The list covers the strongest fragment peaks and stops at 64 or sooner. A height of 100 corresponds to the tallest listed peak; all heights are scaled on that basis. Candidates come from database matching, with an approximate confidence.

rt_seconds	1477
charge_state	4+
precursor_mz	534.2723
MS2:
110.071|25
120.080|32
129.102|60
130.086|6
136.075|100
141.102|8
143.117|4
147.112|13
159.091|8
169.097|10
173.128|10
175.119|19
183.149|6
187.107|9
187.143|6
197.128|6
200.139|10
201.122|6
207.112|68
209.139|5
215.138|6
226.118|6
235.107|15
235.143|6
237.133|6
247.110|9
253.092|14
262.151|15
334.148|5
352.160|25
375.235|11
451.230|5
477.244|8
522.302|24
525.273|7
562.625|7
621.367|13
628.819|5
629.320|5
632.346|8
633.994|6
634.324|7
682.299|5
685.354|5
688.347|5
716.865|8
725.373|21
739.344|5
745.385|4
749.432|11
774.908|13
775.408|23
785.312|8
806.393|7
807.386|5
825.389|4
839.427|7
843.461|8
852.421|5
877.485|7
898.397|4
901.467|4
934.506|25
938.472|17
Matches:
#1 AYVDHVGESNKGQQVFLSR, confident
PTMs: none | Chemical formula: C93H144N28O30 | Monoisotopic mass: 2133.0603 Da | Precursor error: -0.1 ppm | Explained intensity: 65% | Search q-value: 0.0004 | Residues the ladder does not order: V3-D4, G7-E8, S9-K11
Assignments: 136.08 = imm(Y); 207.11 = a2; 120.08 = imm(F); 934.51 = y8; 352.16 = internal-VDH; 110.07 = imm(H); 522.30 = y4; 775.41 = y14 2+ iso1; 725.37 = y13 2+; 175.12 = y1; 262.15 = y2; 235.11 = b2; 253.09 = internal-DH; 774.91 = y14 2+; 621.37 = y5; 749.43 = y6; 375.24 = y3; 173.13 = internal-LS-CO; 632.35 = y11 2+; 716.87 = y13-NH3 2+; 634.32 = y17 3+ iso1; 877.49 = y7; 562.63 = y15 3+; 237.13 = internal-HV; 201.12 = internal-LS; 633.99 = y17 3+; 451.23 = internal-VDHV; 209.14 = internal-HV-CO; 688.35 = y18 3+

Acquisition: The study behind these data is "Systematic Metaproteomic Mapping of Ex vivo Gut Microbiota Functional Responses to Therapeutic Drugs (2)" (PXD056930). Recorded for this sample: organism: human gut metagenome; material: feces (ex vivo cultured gut microbiota). Proteolytic enzyme: trypsin. The mass spectrometer used was Orbitrap Exploris 480, with HCD as the fragmentation method.